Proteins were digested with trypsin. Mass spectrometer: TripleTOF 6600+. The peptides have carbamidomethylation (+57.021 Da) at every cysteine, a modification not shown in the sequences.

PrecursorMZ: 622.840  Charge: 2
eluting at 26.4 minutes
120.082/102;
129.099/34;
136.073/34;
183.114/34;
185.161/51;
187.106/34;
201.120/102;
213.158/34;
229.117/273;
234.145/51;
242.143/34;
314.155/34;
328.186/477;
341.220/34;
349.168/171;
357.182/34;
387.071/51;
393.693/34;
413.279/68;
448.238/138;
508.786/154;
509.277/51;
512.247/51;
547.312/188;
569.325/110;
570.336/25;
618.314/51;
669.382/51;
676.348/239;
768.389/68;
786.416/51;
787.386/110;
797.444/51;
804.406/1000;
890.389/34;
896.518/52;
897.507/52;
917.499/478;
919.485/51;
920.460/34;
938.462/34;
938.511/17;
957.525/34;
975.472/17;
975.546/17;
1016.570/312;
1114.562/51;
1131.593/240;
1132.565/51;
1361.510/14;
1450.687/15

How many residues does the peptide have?
Residue count: 11.

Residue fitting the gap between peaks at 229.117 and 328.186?
Subtraction gives 99.069, which matches the residue mass of valine (V) (99.068).

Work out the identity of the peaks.
804.406 = y7, 917.499 = y8, 328.186 = b3, 1016.570 = y9, 229.117 = b2, 1131.593 = y10, 676.348 = y6, 547.312 = y5, 349.168 = y3, 508.786 = y9²⁺, 448.238 = y4, 787.386 = y7-NH3, 569.325 = b5, 201.120 = a2, 896.518 = b8, 234.145 = y2, 797.444 = b7, 1114.562 = y10-NH3, 213.158 = int. VI, 341.220 = int. VIQ

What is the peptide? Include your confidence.
LDVIQEVVDSK
Assignment confidence: very strong, 99%

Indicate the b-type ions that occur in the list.
b2, b3, b5, b7 and b8.

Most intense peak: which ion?
That peak, m/z 804.406, is y7: the last 7 residues (QEVVDSK), charge 1+.